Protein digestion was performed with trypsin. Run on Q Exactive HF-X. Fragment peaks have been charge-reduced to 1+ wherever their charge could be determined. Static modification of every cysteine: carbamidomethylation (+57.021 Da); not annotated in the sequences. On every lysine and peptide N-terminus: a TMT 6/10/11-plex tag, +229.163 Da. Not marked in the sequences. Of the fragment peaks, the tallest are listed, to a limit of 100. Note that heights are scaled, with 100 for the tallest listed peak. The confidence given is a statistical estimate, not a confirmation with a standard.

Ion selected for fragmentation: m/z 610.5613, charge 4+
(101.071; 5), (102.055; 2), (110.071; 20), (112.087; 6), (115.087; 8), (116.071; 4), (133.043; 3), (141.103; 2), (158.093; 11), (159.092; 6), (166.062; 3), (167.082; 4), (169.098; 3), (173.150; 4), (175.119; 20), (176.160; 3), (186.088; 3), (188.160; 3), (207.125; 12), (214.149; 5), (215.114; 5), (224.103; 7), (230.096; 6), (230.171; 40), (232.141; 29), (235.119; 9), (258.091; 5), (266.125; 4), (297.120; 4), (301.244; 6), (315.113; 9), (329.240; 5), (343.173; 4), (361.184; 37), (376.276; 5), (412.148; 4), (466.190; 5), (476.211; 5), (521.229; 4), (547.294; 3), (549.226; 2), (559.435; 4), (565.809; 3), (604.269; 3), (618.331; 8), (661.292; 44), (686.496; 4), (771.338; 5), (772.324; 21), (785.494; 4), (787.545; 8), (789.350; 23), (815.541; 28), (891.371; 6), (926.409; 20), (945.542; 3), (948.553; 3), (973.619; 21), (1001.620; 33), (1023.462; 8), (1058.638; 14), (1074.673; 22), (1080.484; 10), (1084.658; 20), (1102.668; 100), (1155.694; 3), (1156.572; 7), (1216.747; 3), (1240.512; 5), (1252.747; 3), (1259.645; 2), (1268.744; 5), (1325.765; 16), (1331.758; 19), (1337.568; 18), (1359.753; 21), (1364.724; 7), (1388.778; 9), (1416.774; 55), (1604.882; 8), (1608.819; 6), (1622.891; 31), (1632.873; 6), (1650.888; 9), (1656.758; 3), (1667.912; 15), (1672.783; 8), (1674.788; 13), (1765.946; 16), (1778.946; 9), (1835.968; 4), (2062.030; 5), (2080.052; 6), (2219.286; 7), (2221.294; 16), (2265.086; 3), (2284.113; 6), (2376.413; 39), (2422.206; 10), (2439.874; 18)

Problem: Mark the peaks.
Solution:
101.07: imm Q
102.06: imm E
110.07: imm H
112.09: imm R-NH3
133.04: imm C(cam)
158.09: y1-NH3
159.09: imm W
175.12: y1
186.09: QG internal
207.13: PH-CO internal
215.11: y2-NH3
230.10: y4-NH3^2+
230.17: tag ion
232.14: y2
235.12: PH internal
258.09: PC internal
266.13: HQ internal
301.24: a1
315.11: PCG internal
329.24: b1
343.17: y3-H2O
361.18: y3
476.21: y4
549.23: PCGPH internal
604.27: y5
661.29: y6
686.50: b2
771.34: y7-H2O
772.32: y7-NH3
787.55: a3
789.35: y7
815.54: b3
926.41: y8
973.62: a4
1001.62: b4
1023.46: y9
1074.67: a5
1080.48: y10
1084.66: b5-H2O
1102.67: b5
1240.51: y11
1331.76: a7
1337.57: y12
1359.75: b7
1388.78: a8
1416.77: b8
1622.89: a10
1632.87: b10-H2O
1650.89: b10
1778.95: b11
1835.97: b12
2062.03: b14-NH3

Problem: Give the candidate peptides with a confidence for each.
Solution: {"VKEWTPCGPHQGQDEGR": 0.99}

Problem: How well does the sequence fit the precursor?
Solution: The error is -0.2 ppm relative to the theoretical m/z of 610.5614.

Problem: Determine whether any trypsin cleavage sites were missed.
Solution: Yes; the enzyme missed 1, after K2.

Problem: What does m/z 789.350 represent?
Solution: You are looking at y7 at m/z 789.350, which corresponds to the last 7 residues (QGQDEGR), charge 1+.

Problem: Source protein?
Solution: Sterile alpha motif domain-containing protein 1 (SAMD1, Q6SPF0), residues 377 to 393.